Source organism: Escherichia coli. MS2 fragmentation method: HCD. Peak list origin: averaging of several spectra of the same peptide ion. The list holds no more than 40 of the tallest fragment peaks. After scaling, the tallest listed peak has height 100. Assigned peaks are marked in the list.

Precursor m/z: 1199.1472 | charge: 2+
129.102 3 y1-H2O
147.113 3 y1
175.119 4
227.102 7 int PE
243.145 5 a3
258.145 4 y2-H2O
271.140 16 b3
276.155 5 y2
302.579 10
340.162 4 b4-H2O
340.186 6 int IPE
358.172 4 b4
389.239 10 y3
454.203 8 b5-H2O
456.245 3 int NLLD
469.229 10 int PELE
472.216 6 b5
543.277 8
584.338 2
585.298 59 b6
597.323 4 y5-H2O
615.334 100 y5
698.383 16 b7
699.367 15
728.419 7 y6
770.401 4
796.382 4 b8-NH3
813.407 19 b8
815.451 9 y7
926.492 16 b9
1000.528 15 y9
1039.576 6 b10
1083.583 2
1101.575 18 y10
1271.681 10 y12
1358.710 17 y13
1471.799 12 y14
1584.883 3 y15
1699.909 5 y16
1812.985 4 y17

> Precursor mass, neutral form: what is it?
With 1.00728 as the proton mass, (m/z − 1.00728) × 2 = 2396.280 Da.

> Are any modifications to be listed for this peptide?
Yes, this peptide has carbamylation on the N-terminus.

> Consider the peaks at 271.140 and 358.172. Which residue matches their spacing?
The interval measures 87.032 and matches serine (S), residue mass 87.032.

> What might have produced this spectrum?
[+43.0058]-AGVSNLLDILSAVTGQSIPELEK, probability 0.99

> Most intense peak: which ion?
That's y5 at m/z 615.334, in other words the last 5 residues (PELEK), charge 1+.

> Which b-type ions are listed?
b3, b4, b5, b6, b7, b8, b9 and b10.

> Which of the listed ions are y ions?
y1, y2, y3, y5, y6, y7, y9, y10, y12, y13, y14, y15, y16 and y17.

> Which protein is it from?
Tryptophan--tRNA ligase (trpS, P00954), residues 241 to 263.